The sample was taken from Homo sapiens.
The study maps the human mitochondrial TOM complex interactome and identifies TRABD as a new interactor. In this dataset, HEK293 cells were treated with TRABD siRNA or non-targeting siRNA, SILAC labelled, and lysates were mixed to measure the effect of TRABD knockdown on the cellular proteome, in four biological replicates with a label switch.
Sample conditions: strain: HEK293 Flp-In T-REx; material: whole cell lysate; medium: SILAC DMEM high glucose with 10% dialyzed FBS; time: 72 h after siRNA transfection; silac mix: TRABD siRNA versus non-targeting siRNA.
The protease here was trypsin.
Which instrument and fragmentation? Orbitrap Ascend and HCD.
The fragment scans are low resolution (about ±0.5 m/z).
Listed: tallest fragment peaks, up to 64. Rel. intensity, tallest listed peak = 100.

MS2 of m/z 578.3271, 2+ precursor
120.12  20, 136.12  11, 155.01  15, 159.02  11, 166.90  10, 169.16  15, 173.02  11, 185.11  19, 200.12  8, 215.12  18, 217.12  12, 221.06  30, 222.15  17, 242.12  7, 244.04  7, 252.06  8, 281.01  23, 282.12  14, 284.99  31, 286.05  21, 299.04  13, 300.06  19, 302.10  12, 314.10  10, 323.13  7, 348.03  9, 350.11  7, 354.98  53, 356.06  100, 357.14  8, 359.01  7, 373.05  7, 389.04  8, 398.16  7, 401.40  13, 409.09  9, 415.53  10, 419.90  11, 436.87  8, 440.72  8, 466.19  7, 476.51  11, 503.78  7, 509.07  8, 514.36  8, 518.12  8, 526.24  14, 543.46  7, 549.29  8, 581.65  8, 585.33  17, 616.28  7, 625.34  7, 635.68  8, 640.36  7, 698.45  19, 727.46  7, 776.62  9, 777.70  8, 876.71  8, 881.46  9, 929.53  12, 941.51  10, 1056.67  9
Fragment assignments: 155.01 is y1 +K(+8); 401.40 is y3 +VF; 514.36 is y4 +I; 585.33 is y5 +A; 698.45 is y6 +I; 941.51 is y8 +DQ; 1056.67 is y9 +D; 215.12 is b2 +VD; 625.34 is b6-NH3; 727.46 is a7; 302.10 is y2 or a3; 120.12 is immonium F
Peptide matches:
  VDDQIAIVFK(+8), 99%
Modifications: a heavy SILAC label on K10; Elemental formula: C47[13C]6H86N10[15N]2O16; Matched intensity: 18%; Cleavages seen: 7 of 9; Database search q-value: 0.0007; Protein match: Serine/threonine-protein phosphatase 2A activator (PTPA, Q15257); Residues: 209-218; Organism: Homo sapiens; Measured neutral mass: 1154.640 Da; Order taken from the database: D3-Q4, V8-F9